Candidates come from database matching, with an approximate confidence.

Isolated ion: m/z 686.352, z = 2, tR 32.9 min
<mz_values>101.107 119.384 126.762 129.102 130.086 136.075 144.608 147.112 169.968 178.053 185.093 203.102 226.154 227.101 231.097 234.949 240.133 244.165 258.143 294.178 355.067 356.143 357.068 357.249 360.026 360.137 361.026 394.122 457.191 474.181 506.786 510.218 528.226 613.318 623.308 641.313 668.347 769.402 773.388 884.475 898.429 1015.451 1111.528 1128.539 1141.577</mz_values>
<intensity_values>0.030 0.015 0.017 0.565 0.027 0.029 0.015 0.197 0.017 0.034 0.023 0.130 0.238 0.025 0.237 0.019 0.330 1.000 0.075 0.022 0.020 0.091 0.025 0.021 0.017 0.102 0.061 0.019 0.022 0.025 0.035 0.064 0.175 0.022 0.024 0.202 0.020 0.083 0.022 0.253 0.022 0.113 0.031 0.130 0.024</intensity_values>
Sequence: TEEKPEETAIPK
Estimated confidence: 99%
Modifications: none
Theoretical neutral mass: 1370.6929 Da
Species: Saccharomyces cerevisiae
Order not fixed by the main ion series: T1-E2, P5-A9
Fragment ions: 101.11: immonium K, 129.10: y1-H2O, 130.09: y1-NH3, 147.11: y1, 203.10: a2, 226.15: y2-H2O, 227.10: int. PE, 231.10: b2, 240.13: int. EK-H2O, 244.17: y2, 258.14: int. EK, 356.14: int. PEE, 357.25: y3, 360.14: b3, 457.19: int. PEET, 506.79: y9²⁺, 528.23: int. PEETA, 641.31: int. PEETAI, 769.40: y7-H2O, 884.48: y8, 1015.45: b9, 1128.54: b10

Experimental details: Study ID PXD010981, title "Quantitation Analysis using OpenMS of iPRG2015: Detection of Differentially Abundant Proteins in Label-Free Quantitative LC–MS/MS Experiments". Sample source (organism): Saccharomyces cerevisiae. Yeast tryptic digest (200 ng) spiked with six protein digests; reduced, iodoacetamide-alkylated, trypsin digested; 110 min C18 nanoLC gradient on Easy-nLC 1000; Q Exactive DDA top-10 HCD, profile mode. Sample conditions: strain: S288c (ATCC 204508); material: tryptic digest of whole cells with spiked-in protein digests; spike-in mixture: sample 1. The digest was prepared with trypsin. Recorded with HCD fragmentation (instrument: Q Exactive).